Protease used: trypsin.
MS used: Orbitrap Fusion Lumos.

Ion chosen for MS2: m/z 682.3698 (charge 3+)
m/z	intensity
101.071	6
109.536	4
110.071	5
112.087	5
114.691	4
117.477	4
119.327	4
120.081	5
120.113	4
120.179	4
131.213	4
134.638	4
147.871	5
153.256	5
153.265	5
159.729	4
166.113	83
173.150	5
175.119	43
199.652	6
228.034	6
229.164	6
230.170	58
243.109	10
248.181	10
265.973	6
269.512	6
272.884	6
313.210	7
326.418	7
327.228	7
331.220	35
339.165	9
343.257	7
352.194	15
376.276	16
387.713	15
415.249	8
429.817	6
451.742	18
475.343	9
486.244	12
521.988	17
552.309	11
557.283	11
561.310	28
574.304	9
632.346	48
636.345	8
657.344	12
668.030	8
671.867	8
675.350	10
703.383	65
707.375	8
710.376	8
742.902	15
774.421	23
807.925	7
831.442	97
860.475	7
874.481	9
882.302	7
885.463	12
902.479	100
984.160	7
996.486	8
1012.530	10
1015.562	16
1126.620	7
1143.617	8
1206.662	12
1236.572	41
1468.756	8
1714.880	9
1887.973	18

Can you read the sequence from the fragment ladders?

Precursor m/z = 682.3698, charge = 3+, neutral mass = 2044.088 Da.

y-ion ladder, read starting at the C-terminus, from H2O plus a proton (19.018):
y1 175.119: +156.101 = R
y? 574.304: +399.185 = a gap (residues unknown)
y? 675.350: +101.046 = T
What is left from the last y ion to MH+: 1369.74 = a gap (residues unknown)

Reading from the N-terminal end, the b series starts at a proton (1.007):
b1 331.220: +330.213 = T with the terminal +229.16
b3 561.310: +230.090 = possibly E + T, or M + V (order not shown)
b4 632.346: +71.036 = A
b5 703.383: +71.037 = A
b6 774.421: +71.038 = A
b7 831.442: +57.021 = G
b8 902.479: +71.037 = A
b9 1015.562: +113.083 = L/I
b10 1143.617: +128.055 = Q
b? 1714.880: +571.263 = a gap (residues unknown)
Delta (MH+ - H2O - last b): 312.20 = perhaps R + R

Between the cleavages of b 1143.617 and y 675.350, by the precursor mass: 227.14 = possibly A + R, or L/I + N, or Q + V (order not shown)
Between the cleavages of b 1714.880 and y 574.304, by the precursor mass: 243.08 = possibly D + Q, or E + N, or G + W (order not shown)
Between the cleavages of b 1714.880 and y 175.119, by the precursor mass: 156.10 = R

Partial sequence: [TMT6plex]-T<230.090>AAAGALQ<227.14>T<243.08>RR. Mass does not tell L from I, so L stands for either.

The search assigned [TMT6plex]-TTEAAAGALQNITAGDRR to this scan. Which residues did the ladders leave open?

230.090: TE, 230.090 by calculation
227.14: NI, 227.127 by calculation
243.08: AGD, 243.086 by calculation
The peptide's calculated mass is 2044.086 Da.

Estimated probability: 99%
Fragment ions:
175.119: y1
166.113: y2++
574.304: y5
675.350: y6
451.742: y8++
636.345: y12++
671.867: y13++
707.375: y14++
742.902: y15++
331.220: b1
561.310: b3
632.346: b4
703.383: b5
774.421: b6
831.442: b7
902.479: b8
1015.562: b9
1143.617: b10
1714.880: b16
313.210: y2-H2O
486.244: y4-NH3
557.283: y5-NH3
657.344: y6-H2O
885.463: y8-NH3
1012.530: y9-H2O
874.481: a8
243.109: internal-QN
101.071: imm. Q
112.087: imm. R-NH3
230.170: tag ion